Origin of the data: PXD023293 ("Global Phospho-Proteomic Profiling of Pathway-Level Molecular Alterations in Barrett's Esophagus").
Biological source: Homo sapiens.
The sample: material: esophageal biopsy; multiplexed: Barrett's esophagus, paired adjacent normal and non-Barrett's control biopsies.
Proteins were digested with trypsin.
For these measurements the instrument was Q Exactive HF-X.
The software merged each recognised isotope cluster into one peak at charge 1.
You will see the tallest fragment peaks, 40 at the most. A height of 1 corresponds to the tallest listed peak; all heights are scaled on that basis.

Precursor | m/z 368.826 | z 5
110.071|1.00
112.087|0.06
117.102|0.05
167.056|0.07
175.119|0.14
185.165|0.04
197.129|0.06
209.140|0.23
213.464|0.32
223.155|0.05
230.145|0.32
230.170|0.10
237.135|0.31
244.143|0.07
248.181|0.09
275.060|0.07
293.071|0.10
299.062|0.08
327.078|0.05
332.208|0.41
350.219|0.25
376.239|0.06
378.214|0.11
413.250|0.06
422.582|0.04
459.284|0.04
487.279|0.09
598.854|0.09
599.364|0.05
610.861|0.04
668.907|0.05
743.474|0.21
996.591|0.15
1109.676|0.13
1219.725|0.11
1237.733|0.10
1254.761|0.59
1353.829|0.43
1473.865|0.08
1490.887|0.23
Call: HVLHVQLNRPNK(+229.16)R
How sure: 99%
PTMs: a TMT 6/10/11-plex tag on K12; Elemental formula: C78[13C]4H139N28[15N]O19; Theoretical neutral mass: 1839.0907 Da; Explained intensity: 72%; From protein: Delta(3,5)-Delta(2,4)-dienoyl-CoA isomerase, mitochondrial (ECH1, Q13011); Position in protein: 66-78; Protein's organism: Homo sapiens; Residues whose order the peaks leave open: H1-V2, L7-R9, P10-K12
Marked peaks:
immonium H 110.071
y8 1254.761
y9 1353.829
b3-H2O 332.208
b2 237.135
b3 350.219
a2 209.140
y10 1490.887
y4 743.474
y6-NH3 996.591
y1 175.119
y7-NH3 1109.676
y8-NH3 1237.733
intact tag 230.170
b4 487.279
y10-NH3 1473.865
b4++ 244.143
y7+++ 376.239
immonium R-NH3 112.087
y9-NH3++ 668.907
a4 459.284